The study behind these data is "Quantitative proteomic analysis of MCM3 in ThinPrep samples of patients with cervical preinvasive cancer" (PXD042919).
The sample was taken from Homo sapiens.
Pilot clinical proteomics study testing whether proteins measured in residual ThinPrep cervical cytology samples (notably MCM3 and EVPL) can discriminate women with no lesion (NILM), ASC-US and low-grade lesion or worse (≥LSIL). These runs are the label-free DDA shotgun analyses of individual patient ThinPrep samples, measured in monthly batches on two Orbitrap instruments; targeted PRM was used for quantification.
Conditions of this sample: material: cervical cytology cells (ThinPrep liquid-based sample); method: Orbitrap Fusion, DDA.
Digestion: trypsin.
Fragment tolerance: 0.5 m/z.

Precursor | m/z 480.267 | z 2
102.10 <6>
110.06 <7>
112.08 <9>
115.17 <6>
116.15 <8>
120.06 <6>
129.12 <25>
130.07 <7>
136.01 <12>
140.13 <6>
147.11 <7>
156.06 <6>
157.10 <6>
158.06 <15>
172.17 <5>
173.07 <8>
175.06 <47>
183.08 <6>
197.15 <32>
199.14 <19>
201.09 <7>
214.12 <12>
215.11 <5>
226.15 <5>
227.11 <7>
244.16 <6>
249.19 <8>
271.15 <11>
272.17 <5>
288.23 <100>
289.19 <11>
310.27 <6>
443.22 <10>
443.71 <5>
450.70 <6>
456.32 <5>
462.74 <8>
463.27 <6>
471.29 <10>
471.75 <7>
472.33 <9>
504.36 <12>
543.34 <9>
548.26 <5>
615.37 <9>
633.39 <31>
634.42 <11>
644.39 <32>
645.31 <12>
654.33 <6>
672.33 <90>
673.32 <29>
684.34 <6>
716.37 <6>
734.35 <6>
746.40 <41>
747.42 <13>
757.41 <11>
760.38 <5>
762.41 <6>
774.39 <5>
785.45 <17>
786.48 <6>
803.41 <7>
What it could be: unassigned
Precursor neutral mass: 958.519 Da